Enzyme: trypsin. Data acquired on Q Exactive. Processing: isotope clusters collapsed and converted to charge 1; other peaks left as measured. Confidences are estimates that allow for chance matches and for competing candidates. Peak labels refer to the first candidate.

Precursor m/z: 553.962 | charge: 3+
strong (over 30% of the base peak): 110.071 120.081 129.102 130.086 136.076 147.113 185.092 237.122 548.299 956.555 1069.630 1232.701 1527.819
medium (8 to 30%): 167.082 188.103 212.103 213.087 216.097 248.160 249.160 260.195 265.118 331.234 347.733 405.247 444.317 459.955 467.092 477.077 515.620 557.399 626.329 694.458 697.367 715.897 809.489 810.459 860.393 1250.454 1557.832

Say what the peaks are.
y1 +K: 147.113
y2 +L: 260.195
y3 +A: 331.234
y4 +L: 444.317
y5 +L: 557.399
y6 +H: 694.458
y6^2: 347.733
y7 +D: 809.489
y7^2: 405.247
y8 +F: 956.555
y9 +L: 1069.630
y10 +Y: 1232.701
y13^3 +PNT: 515.620
b2 +DP: 213.087
y1-H2O: 129.102
y1-NH3: 130.086
y13-NH3: 1527.819
a2: 185.092
internal NT-CO: 188.103
internal PN: 212.103
internal NT: 216.097
internal TY-CO: 237.122
internal TY: 265.118
Imm-H: 110.071
Imm-F: 120.081
Imm-Y: 136.076

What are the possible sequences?
DPNTYLFDHLLALK
Confidence in the match: high